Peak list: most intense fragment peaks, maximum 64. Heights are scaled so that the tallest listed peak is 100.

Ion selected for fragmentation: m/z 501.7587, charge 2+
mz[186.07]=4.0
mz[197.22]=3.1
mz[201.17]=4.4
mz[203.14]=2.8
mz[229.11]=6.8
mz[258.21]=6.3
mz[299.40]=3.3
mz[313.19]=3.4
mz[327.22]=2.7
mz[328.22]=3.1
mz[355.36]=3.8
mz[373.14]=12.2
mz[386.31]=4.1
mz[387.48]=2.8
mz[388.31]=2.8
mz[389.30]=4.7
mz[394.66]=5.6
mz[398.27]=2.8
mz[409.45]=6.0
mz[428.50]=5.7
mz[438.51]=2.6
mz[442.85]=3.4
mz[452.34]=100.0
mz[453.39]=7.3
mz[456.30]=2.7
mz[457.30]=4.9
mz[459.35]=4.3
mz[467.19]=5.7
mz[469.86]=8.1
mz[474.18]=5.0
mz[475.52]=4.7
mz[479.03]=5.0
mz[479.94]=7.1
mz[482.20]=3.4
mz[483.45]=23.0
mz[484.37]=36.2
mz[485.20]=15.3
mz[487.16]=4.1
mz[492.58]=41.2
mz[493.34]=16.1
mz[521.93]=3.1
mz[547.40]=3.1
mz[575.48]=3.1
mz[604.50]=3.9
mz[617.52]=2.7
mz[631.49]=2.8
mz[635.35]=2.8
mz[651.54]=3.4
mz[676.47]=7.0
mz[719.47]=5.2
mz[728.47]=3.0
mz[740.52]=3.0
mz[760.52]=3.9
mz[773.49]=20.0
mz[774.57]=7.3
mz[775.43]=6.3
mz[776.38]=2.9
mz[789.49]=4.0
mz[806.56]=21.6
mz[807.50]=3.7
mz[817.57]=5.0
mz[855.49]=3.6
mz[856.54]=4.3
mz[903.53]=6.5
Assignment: VPSDSEIQK
How sure: very high
Elemental formula: C42H71N11O17; Calculated monoisotopic mass: 1001.5029 Da; Error: -0.1 ppm; Share of listed intensity explained: 38%; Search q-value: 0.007; Order taken from the database: S5-I7
Fragment annotation: b2 at 197.22; y2-NH3 at 258.21; y8 2+ at 452.34; precursor-H2O 2+ at 492.58; y5 at 604.50; y6 at 719.47; b7 at 728.47; y7 at 806.56; y7 M+1 at 807.50; b8 at 856.54; y8 at 903.53

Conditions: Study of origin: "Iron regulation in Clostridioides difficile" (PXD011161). The analysed material came from Clostridioides difficile 050-P50-2011. Cells lysed by sonication in urea/thiourea/CHAPS buffer, acetone precipitation, SDS-PAGE with lanes cut into 10 slices, in-gel trypsin digestion; nanoLC (self-packed C18, 80 min acetic acid/acetonitrile gradient) on an Orbitrap Elite. The sample: material: cells (cytoplasmic proteome); genotype: wild type; treatment: high iron; dose: 15 µM iron; time: exponential growth phase; medium: Clostridium difficile minimal medium (CDMM). Protease for the digest: trypsin. Recorded with CID fragmentation (instrument: LTQ Orbitrap Elite). Expect fragment mass errors of up to 0.5 m/z.